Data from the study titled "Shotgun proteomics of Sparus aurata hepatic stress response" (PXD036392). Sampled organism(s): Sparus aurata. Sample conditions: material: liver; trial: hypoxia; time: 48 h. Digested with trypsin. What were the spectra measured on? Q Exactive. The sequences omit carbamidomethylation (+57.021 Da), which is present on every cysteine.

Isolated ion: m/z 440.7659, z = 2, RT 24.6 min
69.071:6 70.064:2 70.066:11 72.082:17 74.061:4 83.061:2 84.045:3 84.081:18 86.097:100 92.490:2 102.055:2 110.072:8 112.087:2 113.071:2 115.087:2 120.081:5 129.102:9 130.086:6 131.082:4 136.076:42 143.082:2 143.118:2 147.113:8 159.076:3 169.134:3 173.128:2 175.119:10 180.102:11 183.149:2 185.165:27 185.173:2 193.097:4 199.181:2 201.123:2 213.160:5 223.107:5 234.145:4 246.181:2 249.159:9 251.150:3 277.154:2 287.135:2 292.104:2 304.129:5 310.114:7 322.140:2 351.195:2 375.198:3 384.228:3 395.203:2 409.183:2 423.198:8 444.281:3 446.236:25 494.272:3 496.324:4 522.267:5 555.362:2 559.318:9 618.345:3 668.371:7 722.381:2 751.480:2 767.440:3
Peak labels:
y1 +K: 147.11
y2 +V: 246.18
y4 +HL: 496.32
y6 +GD: 668.37
y7 +V: 767.44
y7 2+: 384.23
b2 +IV: 213.16
b5 +GDH: 522.27
y1-H2O: 129.10
y1-NH3: 130.09
a2: 185.17
a5: 494.27
int. HL: 251.15
int. GDH: 310.11
int. VGDH: 409.18
int. GDHL: 423.20
immonium V: 72.08
immonium K-NH3: 84.08
immonium L/I: 86.10
immonium H: 110.07
Best hit: IVGDHLVK (firm)
Mods: none
Chemical formula: C40H69N11O11
Calculated mass: 879.5178 Da
Error: -0.6 ppm
Cleavages seen: 6 of 7
Protein match: Glycerate kinase (GLYCTK, A0A671W8V3)
Residues whose order the peaks leave open: G3-D4